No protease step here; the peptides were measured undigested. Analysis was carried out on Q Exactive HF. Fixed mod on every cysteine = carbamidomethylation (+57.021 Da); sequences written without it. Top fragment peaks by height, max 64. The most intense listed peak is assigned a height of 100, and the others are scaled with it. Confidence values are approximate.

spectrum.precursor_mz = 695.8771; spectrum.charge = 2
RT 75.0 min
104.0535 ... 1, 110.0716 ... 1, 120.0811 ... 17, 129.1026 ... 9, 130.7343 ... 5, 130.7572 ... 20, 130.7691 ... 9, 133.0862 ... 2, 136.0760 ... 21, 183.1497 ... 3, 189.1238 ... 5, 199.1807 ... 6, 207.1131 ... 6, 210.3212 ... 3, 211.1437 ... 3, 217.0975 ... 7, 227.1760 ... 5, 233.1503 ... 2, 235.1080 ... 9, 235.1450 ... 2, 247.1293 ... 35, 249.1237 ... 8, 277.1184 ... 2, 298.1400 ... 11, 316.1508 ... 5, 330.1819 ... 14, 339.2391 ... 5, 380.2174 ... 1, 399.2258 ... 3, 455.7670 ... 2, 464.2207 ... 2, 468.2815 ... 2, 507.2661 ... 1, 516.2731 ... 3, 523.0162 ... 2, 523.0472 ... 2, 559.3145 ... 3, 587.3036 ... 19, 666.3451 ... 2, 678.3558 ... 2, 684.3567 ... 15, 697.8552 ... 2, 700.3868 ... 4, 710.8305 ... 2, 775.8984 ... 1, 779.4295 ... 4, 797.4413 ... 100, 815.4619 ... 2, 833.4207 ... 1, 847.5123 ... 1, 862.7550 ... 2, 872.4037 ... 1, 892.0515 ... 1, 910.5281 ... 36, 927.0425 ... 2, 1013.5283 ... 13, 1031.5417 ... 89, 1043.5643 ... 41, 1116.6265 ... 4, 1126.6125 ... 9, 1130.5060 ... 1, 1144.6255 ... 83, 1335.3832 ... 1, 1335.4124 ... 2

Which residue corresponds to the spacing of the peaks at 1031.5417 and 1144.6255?
For a gap of 113.0838, the match is leucine or isoleucine (L/I), with residue mass 113.0841.

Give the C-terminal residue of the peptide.
Aspartate [D].

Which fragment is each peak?
1031.5417 b9, 1144.6255 b10, 1043.5643 y9, 247.1293 y2, 120.0811 imm. F, 684.3567 internal-PIKESE, 330.1819 b3-H2O, 1013.5283 b9-H2O, 235.1080 b2, 1126.6125 b10-H2O, 217.0975 b2-H2O, 207.1131 a2, 199.1807 internal-II-CO, 339.2391 internal-PIK, 227.1760 internal-II, 1116.6265 a10, 183.1497 internal-LP-CO, 516.2731 b9++, 211.1437 internal-LP, 815.4619 b7, 468.2815 internal-PIKE, 507.2661 b9-H2O++, 833.4207 y7

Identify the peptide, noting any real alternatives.
FSLPIKESEIID
Chance of being right: 0.99
Also possible: none in contention